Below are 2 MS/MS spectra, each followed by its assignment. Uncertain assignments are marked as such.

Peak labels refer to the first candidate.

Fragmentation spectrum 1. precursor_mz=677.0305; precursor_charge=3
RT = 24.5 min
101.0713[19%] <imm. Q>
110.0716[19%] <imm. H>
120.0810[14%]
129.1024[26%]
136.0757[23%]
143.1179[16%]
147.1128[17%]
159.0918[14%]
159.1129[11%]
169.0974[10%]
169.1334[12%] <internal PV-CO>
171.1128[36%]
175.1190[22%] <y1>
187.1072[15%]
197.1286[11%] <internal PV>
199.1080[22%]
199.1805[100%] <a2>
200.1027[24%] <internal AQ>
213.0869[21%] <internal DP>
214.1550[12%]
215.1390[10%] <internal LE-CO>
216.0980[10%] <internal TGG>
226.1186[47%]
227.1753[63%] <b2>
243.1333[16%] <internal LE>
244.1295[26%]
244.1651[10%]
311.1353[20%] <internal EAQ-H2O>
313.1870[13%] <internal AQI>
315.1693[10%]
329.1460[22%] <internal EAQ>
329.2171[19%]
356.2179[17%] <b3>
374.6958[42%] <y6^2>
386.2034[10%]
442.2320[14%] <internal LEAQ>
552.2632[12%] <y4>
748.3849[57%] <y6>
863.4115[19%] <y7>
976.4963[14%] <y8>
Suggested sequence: LLEAQIATGGVIDPVHSH(+15.99)R (0.20); LLEAQIATGGVIDPVH(+15.99)SHR (0.20); anything else (0.60)
The peaks do not settle the modification site.

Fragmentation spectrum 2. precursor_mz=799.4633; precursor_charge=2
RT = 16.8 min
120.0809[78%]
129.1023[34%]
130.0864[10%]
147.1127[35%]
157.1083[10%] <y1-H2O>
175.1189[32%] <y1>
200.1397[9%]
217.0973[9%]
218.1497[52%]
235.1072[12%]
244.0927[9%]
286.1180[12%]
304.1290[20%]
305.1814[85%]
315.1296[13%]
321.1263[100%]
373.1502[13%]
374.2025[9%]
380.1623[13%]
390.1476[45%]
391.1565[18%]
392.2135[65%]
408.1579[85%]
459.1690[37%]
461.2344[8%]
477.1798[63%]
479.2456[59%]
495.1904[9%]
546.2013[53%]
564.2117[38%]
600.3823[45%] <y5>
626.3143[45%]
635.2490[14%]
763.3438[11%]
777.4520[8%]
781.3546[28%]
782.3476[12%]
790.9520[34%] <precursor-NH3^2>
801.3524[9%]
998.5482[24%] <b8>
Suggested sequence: RVTIMPK(+57.02)DIQLAR (0.30); anything else (0.70)

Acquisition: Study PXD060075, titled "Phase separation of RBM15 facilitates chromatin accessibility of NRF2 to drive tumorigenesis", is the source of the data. Species: Homo sapiens. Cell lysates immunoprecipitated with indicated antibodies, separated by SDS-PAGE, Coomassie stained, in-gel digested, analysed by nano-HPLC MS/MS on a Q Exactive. The sample: extract: immunoprecipitate, in-gel digest. Proteins were proteolysed with trypsin. Measured on Q Exactive (HCD).